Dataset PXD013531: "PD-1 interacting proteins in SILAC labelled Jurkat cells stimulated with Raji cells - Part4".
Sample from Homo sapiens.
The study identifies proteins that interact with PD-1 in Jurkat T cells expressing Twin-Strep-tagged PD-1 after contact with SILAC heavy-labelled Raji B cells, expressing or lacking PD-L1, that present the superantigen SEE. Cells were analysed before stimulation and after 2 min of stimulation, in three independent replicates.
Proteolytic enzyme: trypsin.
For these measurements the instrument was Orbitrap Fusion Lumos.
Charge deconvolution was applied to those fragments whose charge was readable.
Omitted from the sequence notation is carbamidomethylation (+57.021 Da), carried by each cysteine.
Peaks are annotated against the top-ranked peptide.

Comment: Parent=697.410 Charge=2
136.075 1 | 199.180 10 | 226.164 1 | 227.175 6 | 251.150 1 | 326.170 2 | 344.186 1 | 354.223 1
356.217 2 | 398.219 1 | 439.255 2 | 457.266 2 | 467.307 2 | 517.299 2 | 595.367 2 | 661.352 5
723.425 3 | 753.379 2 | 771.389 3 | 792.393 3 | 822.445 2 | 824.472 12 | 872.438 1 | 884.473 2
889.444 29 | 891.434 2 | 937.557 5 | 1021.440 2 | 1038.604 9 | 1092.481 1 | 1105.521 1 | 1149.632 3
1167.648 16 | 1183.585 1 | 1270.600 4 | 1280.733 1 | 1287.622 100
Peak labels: y2 (226.164) | y3 (354.223) | y4 (467.307) | y5 (595.367) | y6 (723.425) | y7 (824.472) | y8 (937.557) | y9 (1038.604) | y10 (1167.648) | y11 (1280.733) | b2 (227.175) | b3 (356.217) | b4 (457.266) | y10-H2O (1149.632) | b4-H2O (439.255) | a2 (199.180)
Best match: IIETLTQQLQAK[Label:13C(6)15N(2)]
P(correct): 0.99
Mods: a heavy SILAC label on K12 | Monoisotopic mass: 1392.8068 Da | Share of listed intensity explained: 32% | Bond coverage: 10 of 11 | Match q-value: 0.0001 | Species: Homo sapiens | Precursor neutral mass: 1392.805 Da | Order taken from the database: A11-K12